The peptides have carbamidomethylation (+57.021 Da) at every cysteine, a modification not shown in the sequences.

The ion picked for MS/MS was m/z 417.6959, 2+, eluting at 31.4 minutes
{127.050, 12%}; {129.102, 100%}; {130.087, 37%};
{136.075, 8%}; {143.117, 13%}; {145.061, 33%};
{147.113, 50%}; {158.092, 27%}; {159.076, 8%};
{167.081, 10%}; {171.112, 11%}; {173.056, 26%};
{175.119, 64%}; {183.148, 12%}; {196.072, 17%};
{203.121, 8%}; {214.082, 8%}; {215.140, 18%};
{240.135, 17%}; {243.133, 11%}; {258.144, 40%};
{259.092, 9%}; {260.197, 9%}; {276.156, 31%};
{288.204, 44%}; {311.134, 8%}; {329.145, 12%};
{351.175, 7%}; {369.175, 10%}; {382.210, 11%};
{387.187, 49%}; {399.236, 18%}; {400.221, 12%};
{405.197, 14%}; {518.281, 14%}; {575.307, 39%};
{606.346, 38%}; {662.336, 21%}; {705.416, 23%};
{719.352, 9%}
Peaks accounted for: 147.113 y1 +K; 276.156 y2 +E; 405.197 y3 +E; 518.281 y4 +L; 575.307 y5 +G; 662.336 y6 +S; 719.352 y7 +G; 173.056 b2 +DG; 129.102 y1-H2O; 130.087 y1-NH3; 258.144 y2-H2O; 387.187 y3-H2O; 351.175 y7-H2O++; 145.061 a2; 143.117 int GL-CO; 171.112 int GL; 215.140 int LE-CO; 243.133 int LE; 259.092 int EE
Proposed sequence: DGSGLEEK
Confidence: very strong
Modifications: none | Formula: C33H55N9O16 | Calculated monoisotopic mass: 833.3767 Da | Precursor error: +0.7 ppm | Explained intensity: 59% | Backbone bonds with an ion: 7 of 7 | Protein's organism: Homo sapiens | Order not shown by the fragments: none

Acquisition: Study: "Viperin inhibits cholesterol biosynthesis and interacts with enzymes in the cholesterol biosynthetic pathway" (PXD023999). Species sampled: Homo sapiens. Conditions of this sample: strain: HEK293T; material: cells; genotype: 3x-FLAG-viperin overexpression; treatment: anti-FLAG pull-down; extract: anti-FLAG immunoprecipitation. Digestion was done with trypsin. The instrument in this experiment was Orbitrap Fusion; ions were fragmented by HCD.